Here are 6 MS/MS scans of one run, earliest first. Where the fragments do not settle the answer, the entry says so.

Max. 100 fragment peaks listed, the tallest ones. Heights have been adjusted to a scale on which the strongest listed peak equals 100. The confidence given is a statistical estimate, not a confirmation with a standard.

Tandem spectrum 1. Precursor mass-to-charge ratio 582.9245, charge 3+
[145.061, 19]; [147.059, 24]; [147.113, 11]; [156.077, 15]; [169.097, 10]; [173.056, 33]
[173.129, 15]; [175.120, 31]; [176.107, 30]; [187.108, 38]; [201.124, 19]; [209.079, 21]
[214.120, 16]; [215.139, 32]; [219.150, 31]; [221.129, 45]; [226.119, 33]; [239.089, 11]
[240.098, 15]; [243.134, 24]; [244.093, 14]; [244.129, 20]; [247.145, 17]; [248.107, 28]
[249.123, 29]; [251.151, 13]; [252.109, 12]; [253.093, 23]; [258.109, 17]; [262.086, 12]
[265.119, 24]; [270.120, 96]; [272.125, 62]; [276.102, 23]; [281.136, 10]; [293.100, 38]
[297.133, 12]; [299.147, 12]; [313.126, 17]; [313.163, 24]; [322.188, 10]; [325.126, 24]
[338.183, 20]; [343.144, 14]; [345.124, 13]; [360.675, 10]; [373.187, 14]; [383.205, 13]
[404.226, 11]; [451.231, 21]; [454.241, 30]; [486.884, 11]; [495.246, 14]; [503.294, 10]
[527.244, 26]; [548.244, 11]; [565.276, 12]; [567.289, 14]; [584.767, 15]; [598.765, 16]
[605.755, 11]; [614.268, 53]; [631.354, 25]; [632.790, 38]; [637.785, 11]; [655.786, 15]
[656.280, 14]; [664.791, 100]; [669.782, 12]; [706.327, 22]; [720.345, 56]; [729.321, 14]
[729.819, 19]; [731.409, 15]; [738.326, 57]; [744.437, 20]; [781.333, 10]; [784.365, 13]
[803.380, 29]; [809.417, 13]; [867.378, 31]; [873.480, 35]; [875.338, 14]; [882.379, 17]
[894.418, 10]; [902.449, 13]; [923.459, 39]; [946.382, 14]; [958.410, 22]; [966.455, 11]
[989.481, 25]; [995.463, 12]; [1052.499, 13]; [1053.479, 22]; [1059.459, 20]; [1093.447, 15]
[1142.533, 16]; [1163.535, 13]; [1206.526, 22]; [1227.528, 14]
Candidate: GDVFTC[+71.0371]SVM[+15.9949]HEALHN
Estimated probability: 0.90
Annotated peaks: a2 145.06, b2 173.06, a3 244.13, y2-H2O 252.11, y2-NH3 253.09, y2 270.12, b3 272.13, internal ALH 322.19, y6++ 360.68, y3 383.21, internal HEAL 451.23, y4 454.24, y9-CH4SO++ 495.25, y9++ 527.24, y5-H2O 565.28, y10-NH3++ 605.76, y10++ 614.27, y11-CH4SO++ 632.79, y11-H2O++ 655.79, y11-NH3++ 656.28, y11++ 664.79, y12-CH4SO++ 706.33, y6 720.35, y12-H2O++ 729.32, y12-NH3++ 729.82, y12++ 738.33, y7-CH4SO 803.38, y7 867.38, y8-CH4SO 902.45, y8 966.46, y9-CH4SO 989.48, y9 1053.48, y10-CH4SO 1163.54, y10 1227.53

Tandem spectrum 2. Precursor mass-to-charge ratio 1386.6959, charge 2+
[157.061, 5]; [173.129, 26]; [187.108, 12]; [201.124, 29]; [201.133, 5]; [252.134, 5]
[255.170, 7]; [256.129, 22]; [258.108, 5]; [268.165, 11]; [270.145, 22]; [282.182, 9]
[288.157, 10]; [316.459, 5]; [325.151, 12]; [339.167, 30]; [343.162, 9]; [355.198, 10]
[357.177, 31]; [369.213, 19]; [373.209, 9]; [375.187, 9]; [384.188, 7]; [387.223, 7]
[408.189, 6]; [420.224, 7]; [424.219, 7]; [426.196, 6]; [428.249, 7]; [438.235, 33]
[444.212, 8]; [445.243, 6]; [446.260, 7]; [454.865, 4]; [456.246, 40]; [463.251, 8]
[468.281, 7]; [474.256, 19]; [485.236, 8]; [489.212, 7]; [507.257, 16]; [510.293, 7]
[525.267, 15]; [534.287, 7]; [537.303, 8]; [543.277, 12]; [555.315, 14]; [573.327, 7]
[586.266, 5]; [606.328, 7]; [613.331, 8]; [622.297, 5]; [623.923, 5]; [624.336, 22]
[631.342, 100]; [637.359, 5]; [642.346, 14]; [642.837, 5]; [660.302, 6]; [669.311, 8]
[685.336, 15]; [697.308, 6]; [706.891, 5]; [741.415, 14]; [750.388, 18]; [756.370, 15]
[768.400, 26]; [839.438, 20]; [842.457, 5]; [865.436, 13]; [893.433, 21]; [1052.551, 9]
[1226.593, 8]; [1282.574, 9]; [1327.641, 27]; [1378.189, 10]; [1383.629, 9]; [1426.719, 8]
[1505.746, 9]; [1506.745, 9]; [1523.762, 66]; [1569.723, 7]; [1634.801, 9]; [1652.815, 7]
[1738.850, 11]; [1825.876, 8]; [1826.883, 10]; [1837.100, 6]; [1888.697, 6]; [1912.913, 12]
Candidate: SLSSVVSVTSSSQPVTC[+71.0371]NVAHPATNTK
Estimated probability: 0.90
Annotated peaks: a2 173.13, internal SV 187.11, b2 201.12, b3-H2O 270.15, b3 288.16, b4-H2O 357.18, internal SSVV 373.21, b4 375.19, internal PATN 384.19, internal LSSV 387.22, y4-H2O 445.24, a5 446.26, b5-H2O 456.25, y4 463.25, b5 474.26, internal PATNT 485.24, internal VTC[+71.0371]N 489.21, y5 534.29, b6-H2O 555.32, b6 573.33, internal PVTC[+71.0371]N 586.27, y6-H2O 613.33, y6 631.34, b7-H2O 642.35, internal PVTC[+71.0371]NV 685.34, b8-H2O 741.42, y7-H2O 750.39, y7 768.40, y8 839.44, b9-H2O 842.46, y10 1052.55, y11 1226.59, y12 1327.64, p-NH3++ 1378.19, y13 1426.72, y14-H2O 1505.75, y14-NH3 1506.75, y14 1523.76, y15-NH3 1634.80, y16 1738.85, y17 1825.88, y17 M+1 1826.88, y18 1912.91

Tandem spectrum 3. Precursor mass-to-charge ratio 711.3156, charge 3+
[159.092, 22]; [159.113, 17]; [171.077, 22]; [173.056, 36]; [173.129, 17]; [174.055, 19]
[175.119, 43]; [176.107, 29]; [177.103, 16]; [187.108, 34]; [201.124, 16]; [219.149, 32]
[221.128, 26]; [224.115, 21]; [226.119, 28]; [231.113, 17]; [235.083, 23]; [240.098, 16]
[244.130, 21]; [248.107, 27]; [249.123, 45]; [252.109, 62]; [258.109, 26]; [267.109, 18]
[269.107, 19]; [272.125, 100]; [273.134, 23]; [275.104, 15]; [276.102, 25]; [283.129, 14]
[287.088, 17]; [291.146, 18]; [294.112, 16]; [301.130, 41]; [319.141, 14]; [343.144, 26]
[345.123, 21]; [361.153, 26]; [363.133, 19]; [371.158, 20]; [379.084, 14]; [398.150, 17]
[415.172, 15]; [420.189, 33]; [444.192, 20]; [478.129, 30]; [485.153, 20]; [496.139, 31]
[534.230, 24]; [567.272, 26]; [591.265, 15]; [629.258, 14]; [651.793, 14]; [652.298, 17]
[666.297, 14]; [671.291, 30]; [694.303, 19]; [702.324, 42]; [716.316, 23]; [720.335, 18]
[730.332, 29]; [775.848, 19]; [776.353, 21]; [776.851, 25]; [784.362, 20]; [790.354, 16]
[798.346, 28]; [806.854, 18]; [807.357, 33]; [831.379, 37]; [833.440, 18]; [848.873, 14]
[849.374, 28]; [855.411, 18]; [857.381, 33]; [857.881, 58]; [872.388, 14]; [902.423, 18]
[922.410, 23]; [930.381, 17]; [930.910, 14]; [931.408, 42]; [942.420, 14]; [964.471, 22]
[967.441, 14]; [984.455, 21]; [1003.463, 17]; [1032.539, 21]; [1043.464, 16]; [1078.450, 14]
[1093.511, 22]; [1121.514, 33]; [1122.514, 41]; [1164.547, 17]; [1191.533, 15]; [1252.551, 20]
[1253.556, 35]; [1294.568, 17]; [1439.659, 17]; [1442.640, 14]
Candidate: GDVFTC[+71.0371]SVMHEALHNHYT
Estimated probability: 0.90
Annotated peaks: b2 173.06, a3 244.13, b3 272.13, y2 283.13, internal C[+71.0371]SV-H2O 343.14, internal TC[+71.0371]S-H2O 345.12, internal C[+71.0371]SV 361.15, internal TC[+71.0371]S 363.13, internal MHE 398.15, internal NHY 415.17, y3 420.19, y4 534.23, y5 671.29, y13-NH3++ 798.35, y13++ 806.85, y13++ M+1 807.36, y14-NH3++ 848.87, y14-NH3++ M+1 849.37, y7 855.41, y14++ 857.38, y14++ M+1 857.88, y15++ 930.91, y8 984.46, y9 1121.51, y9 M+1 1122.51, y10 1252.55

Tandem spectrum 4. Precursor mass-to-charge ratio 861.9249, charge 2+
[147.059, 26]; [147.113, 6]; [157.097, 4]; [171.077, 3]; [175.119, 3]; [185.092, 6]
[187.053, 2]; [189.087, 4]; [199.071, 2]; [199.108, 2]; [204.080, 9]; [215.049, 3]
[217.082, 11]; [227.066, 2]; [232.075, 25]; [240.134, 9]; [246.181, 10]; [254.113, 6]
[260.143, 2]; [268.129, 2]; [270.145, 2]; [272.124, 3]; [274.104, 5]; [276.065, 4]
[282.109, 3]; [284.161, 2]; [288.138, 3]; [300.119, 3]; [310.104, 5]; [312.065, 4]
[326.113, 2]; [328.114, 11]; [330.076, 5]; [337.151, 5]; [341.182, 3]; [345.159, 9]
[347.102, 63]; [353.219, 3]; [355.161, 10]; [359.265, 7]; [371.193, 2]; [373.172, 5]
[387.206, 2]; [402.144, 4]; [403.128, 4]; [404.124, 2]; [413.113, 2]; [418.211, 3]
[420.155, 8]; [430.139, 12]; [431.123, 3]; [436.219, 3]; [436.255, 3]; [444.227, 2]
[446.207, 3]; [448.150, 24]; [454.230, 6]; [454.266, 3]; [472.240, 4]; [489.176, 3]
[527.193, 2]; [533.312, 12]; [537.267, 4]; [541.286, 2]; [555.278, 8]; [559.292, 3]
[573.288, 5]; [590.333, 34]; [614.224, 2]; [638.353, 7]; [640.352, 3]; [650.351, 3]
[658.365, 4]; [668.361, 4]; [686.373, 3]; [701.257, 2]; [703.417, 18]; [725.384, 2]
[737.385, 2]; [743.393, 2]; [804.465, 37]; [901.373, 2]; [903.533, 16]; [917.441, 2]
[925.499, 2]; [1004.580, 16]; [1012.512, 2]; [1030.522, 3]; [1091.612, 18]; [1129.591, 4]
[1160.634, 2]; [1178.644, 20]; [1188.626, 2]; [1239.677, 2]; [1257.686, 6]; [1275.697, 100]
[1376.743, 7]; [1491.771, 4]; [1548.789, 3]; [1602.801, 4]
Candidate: C[+71.0371]GDTPSSTVTLGC[+71.0371]LVK
Estimated probability: 0.90
Annotated peaks: a1 147.06, y1 147.11, internal PS-CO 157.10, internal ST-H2O 171.08, internal PS 185.09, internal ST 189.09, internal DT-H2O 199.07, internal TP 199.11, a2 204.08, internal DT 217.08, b2 232.08, y2 246.18, internal PSS-H2O 254.11, internal C[+71.0371]L-CO 260.14, internal PSS 272.12, internal GDT 274.10, internal C[+71.0371]L 288.14, internal LGC[+71.0371] 345.16, b3 347.10, y3 359.27, internal TPSS 373.17, internal C[+71.0371]LV 387.21, a4 420.16, b4-H2O 430.14, internal GC[+71.0371]LV 444.23, internal TLGC[+71.0371] 446.21, b4 448.15, internal PSSTV 472.24, b5-H2O 527.19, y4 533.31, internal PSSTVT 573.29, y5 590.33, b6-H2O 614.22, y12++ 638.35, b7-H2O 701.26, y6 703.42, y14-H2O++ 737.39, y7 804.47, b9-H2O 901.37, y8 903.53, y9 1004.58, y10 1091.61, y11-H2O 1160.63, y11 1178.64, y12-H2O 1257.69, y12 1275.70, y13 1376.74, y14 1491.77, y15 1548.79

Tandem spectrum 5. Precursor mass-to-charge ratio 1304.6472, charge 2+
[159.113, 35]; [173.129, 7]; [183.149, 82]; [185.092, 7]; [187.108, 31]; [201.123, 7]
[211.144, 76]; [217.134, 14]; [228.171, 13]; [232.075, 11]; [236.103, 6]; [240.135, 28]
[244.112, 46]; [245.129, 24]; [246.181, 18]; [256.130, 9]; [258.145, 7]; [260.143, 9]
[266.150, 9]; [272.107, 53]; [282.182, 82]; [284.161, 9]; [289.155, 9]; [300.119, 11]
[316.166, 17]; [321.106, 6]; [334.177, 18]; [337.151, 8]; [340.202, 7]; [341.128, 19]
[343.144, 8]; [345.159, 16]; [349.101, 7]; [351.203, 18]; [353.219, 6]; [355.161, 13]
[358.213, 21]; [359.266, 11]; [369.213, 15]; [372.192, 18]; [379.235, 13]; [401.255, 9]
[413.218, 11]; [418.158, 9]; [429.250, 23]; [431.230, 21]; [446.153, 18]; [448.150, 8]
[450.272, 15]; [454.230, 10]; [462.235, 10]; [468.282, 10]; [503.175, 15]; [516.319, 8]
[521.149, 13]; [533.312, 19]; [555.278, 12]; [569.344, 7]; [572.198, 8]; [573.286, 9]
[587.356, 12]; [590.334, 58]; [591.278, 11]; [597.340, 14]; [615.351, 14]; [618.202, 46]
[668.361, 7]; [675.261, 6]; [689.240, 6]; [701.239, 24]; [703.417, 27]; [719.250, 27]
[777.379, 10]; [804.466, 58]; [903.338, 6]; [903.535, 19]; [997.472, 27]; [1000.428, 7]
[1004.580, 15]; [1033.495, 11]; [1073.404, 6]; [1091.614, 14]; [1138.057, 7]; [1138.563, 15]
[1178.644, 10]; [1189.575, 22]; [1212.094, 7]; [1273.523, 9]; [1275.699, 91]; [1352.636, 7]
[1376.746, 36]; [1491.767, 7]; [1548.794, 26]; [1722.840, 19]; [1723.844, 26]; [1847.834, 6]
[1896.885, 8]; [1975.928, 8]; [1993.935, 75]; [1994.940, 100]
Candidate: SVFPLAPC[+71.0371]C[+71.0371]GDTPSSTVTLGC[+71.0371]LVK
Estimated probability: 0.90
Annotated peaks: a2 159.11, b2 187.11, y2-H2O 228.17, y2 246.18, internal PLA 282.18, b3-H2O 316.17, b3 334.18, internal APC[+71.0371] 343.14, internal LGC[+71.0371] 345.16, internal FPL 358.21, y3 359.27, internal PLAP 379.24, b4-H2O 413.22, internal FPLA 429.25, b4 431.23, internal PC[+71.0371]C[+71.0371] 446.15, internal C[+71.0371]GDT 448.15, internal PC[+71.0371]C[+71.0371]G 503.18, internal C[+71.0371]C[+71.0371]GD 521.15, y4 533.31, internal PSSTVT 573.29, a6 587.36, y5 590.33, b6-H2O 597.34, b6 615.35, internal PC[+71.0371]C[+71.0371]GD 618.20, y6 703.42, internal PC[+71.0371]C[+71.0371]GDT 719.25, y7 804.47, y8 903.54, y18++ 997.47, y9 1004.58, y10 1091.61, y21++ 1138.06, y21++ M+1 1138.56, y11 1178.64, y12 1275.70, y13 1376.75, y14 1491.77, y15 1548.79, y16 1722.84, y16 M+1 1723.84, y17 1896.89, y18-H2O 1975.93, y18 1993.94, y18 M+1 1994.94

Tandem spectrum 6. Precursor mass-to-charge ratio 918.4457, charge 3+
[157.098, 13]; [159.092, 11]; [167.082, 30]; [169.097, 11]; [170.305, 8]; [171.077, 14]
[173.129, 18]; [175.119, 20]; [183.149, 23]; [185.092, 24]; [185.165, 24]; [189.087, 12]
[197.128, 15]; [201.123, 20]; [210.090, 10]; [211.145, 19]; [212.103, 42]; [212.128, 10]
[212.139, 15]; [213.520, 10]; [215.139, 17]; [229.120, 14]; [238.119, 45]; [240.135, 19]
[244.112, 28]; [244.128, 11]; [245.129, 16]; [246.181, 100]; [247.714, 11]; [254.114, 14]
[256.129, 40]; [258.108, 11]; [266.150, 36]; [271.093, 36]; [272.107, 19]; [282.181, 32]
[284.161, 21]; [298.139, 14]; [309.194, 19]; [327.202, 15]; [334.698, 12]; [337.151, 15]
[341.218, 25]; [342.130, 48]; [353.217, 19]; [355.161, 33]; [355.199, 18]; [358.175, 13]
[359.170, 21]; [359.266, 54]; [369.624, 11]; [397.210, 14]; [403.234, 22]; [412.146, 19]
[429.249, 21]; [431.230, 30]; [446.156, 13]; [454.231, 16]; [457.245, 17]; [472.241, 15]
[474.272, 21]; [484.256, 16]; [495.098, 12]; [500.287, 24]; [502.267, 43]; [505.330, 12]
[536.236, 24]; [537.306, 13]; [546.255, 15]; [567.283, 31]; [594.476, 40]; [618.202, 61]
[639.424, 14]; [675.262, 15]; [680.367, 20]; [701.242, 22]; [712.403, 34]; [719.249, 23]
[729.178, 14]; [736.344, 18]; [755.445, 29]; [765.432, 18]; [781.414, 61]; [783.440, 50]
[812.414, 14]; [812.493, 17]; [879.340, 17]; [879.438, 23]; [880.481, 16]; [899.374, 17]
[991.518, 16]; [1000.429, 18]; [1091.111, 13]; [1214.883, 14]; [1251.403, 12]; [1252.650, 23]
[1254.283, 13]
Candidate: APSVFPLAPC[+71.0371]C[+71.0371]GDTPSSTVTLGC[+47.9847]LVK
Estimated probability: 0.40
Annotated peaks: b2 169.10, b3-H2O 238.12, y2 246.18, b3 256.13, internal PSV-H2O 266.15, internal PLA 282.18, internal PSV 284.16, a4 327.20, b4 355.20, y3 359.27, internal FPLA 429.25, internal PSVF 431.23, internal PC[+71.0371]C[+71.0371] 446.16, internal PSSTV 472.24, a5 474.27, b5-H2O 484.26, b5 502.27, y5 567.28, internal PC[+71.0371]C[+71.0371]GD 618.20, y6 680.37, b7 712.40, internal PC[+71.0371]C[+71.0371]GDT 719.25, a8 755.45, b8-H2O 765.43, y7 781.41, b8 783.44, y12 1252.65

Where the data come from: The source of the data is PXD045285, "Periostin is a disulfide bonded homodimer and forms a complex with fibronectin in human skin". The sample material stems from Homo sapiens. The sample: material: dermal fibroblasts; fraction: gel band 4; extract: silver-stained gel band, in-gel tryptic digest. Protein cleavage by trypsin. The fragmentation method was HCD, and the measurements were made on Orbitrap Eclipse.